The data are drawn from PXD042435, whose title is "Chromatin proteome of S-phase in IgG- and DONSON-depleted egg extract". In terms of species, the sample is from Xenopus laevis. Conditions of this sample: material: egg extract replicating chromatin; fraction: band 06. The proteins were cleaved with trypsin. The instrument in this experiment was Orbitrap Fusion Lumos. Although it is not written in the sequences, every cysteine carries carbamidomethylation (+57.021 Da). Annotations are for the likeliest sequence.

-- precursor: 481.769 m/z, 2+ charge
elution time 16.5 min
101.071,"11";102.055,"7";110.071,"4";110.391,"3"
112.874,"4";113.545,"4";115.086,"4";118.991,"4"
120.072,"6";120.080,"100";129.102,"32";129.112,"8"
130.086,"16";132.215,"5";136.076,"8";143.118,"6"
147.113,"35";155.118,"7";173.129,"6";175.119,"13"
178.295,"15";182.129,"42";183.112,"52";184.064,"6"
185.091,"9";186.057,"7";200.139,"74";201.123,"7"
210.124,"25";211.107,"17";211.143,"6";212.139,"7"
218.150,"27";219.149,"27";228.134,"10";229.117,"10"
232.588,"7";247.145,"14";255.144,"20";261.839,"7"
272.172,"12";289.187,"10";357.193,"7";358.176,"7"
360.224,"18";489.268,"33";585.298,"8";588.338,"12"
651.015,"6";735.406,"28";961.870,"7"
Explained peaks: 147.113 y1, 218.150 y2, 289.187 y3, 360.224 y4, 489.268 y5, 588.338 y6, 735.406 y7, 228.134 b2, 129.102 y1-18, 130.086 y1-17, 201.123 y2-17, 210.124 b2-18, 211.107 b2-17, 357.193 b3-18, 358.176 b3-17, 585.298 b5-18, 101.071 a1, 200.139 a2, 219.149 internal VF-28, 229.117 internal VE, 247.145 internal VF, 102.055 imm E, 120.080 imm F
Match: QVFVEAAAK - almost certain
Matched intensity: 65%
Bond coverage: 7 of 8